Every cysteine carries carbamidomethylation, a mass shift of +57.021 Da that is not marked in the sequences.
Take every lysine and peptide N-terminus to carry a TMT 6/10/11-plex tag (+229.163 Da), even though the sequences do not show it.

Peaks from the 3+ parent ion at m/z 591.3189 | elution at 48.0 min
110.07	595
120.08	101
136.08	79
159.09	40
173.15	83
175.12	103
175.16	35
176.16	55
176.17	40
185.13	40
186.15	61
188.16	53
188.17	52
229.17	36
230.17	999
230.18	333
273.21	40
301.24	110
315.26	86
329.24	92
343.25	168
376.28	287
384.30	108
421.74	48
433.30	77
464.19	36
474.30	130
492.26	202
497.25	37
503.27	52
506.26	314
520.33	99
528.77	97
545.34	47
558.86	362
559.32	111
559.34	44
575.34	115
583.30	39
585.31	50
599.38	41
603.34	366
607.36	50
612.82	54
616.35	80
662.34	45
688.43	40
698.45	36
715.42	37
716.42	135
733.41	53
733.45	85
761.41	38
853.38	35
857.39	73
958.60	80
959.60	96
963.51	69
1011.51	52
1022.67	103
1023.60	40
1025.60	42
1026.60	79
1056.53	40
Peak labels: 376.28 = y1; 433.30 = y2; 520.33 = y3; 607.36 = y4; 733.41 = y6; 1056.53 = y9; 528.77 = y9++; 585.31 = y10++; 343.25 = b1; 474.30 = b2; 603.34 = b3; 716.42 = b4; 583.30 = b9++; 315.26 = a1; 575.34 = a3; 688.43 = a4; 110.07 = H immonium; 230.17 = cleaved tag
Sequences that fit:
1. LMELHGEGS[-18.0106]SSGK: strong
Modifications: dehydration on S9
Precursor error: +0.5 ppm
Explained intensity: 47%
From protein: Small ribosomal subunit protein eS1 (RPS3A, P61247)
Protein positions: 228-240
Organism: Homo sapiens
Precursor neutral mass: 1770.935 Da
Order not fixed by the main ion series: H5-E7, G8-S9

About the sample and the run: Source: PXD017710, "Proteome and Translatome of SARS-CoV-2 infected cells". Source species: Homo sapiens. Experimental condition: run type: fraction series; material: cells; fraction: 7. Cleavage enzyme: trypsin. Setup: Q Exactive HF, HCD.